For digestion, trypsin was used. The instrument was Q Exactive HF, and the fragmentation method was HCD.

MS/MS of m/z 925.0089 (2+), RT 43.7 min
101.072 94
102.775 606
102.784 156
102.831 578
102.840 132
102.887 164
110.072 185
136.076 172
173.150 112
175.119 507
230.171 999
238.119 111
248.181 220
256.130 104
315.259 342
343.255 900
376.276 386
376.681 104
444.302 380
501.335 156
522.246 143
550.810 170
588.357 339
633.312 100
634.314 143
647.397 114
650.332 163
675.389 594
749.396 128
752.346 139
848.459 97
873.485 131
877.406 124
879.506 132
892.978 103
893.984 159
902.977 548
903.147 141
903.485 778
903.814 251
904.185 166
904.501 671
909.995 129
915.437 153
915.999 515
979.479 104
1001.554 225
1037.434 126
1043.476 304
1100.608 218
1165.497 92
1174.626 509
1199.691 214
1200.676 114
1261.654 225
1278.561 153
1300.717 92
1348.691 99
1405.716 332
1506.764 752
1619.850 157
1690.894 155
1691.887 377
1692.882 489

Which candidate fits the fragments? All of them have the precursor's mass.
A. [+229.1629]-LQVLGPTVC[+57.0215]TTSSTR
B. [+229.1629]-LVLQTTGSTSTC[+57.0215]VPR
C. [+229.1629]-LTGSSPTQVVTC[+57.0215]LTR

C fits best. Totals of matched b and y ions: 3 for A, 3 for B and 18 for C.

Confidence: secure, 99%
What each peak is: imm(Q) = 101.072; y1 = 175.119; cleaved tag = 230.171; a1 = 315.259; b1 = 343.255; b2 = 444.302; b4 = 588.357; y5-NH3 = 633.312; a5 = 647.397; y5 = 650.332; b5 = 675.389; y6 = 749.396; y7 = 848.459; b7 = 873.485; precursor-H2O²⁺ = 915.999; b8 = 1001.554; b9 = 1100.608; y10 = 1174.626; b10 = 1199.691; y11 = 1261.654; b11 = 1300.717; y12 = 1348.691; y13 = 1405.716; y14 = 1506.764